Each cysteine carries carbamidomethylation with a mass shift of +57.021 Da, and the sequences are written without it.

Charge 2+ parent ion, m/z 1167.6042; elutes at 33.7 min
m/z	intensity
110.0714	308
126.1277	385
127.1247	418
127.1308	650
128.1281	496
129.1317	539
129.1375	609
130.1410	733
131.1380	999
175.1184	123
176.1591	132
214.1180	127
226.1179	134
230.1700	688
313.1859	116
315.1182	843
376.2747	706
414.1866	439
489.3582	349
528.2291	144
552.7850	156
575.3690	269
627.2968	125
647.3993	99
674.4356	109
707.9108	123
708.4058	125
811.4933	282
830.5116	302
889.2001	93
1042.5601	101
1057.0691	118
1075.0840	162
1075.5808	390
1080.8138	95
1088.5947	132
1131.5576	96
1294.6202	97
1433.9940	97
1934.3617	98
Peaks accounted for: 175.1184 = y1; 1075.5808 = y10
Sequences that fit:
- QAATRDLFQAVGSVLEASLSNR isolated at M+1, 50%
- QAATRDLFQ(+0.98)AVGSVLEASLSNR, 10%
- another sequence or form, 40%
Precursor neutral mass: 2333.194 Da (M+1 peak)

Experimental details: The sample was obtained from Homo sapiens. Protease for the digest: trypsin. Fragment ions were generated by HCD.